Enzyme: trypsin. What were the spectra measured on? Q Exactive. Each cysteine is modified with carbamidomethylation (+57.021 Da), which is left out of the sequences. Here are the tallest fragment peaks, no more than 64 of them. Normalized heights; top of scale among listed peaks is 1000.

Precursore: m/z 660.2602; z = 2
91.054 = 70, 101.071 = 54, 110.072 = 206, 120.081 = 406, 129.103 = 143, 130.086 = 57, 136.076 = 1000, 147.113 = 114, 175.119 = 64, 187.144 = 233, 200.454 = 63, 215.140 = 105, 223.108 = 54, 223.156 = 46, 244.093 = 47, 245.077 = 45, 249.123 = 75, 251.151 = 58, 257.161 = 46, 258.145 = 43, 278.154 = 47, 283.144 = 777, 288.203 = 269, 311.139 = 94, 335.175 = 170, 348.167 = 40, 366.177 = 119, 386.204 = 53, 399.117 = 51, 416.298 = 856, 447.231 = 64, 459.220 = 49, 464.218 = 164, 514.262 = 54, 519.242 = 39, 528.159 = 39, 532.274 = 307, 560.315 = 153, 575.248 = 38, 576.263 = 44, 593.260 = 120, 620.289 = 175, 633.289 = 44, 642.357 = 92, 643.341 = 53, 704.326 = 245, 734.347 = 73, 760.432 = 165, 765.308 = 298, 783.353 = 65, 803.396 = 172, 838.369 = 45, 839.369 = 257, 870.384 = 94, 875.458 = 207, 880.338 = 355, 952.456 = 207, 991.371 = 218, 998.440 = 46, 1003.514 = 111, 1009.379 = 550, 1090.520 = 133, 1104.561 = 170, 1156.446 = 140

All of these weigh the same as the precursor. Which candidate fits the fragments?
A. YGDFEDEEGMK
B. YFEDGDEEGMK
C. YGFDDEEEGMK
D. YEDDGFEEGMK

B; YFEDGDEEGMK.

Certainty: secure
Marked peaks: 120.081 = immonium F, 129.103 = y(1)-H2O, 130.086 = y(1)-NH3, 136.076 = immonium Y, 147.113 = y(1), 245.077 = internal ED, 278.154 = y(2), 283.144 = a(2), 311.139 = b(2), 335.175 = y(3), 464.218 = y(4), 575.248 = y(5)-H2O, 593.260 = y(5), 765.308 = y(7), 880.338 = y(8), 991.371 = y(9)-H2O, 1009.379 = y(9), 1156.446 = y(10)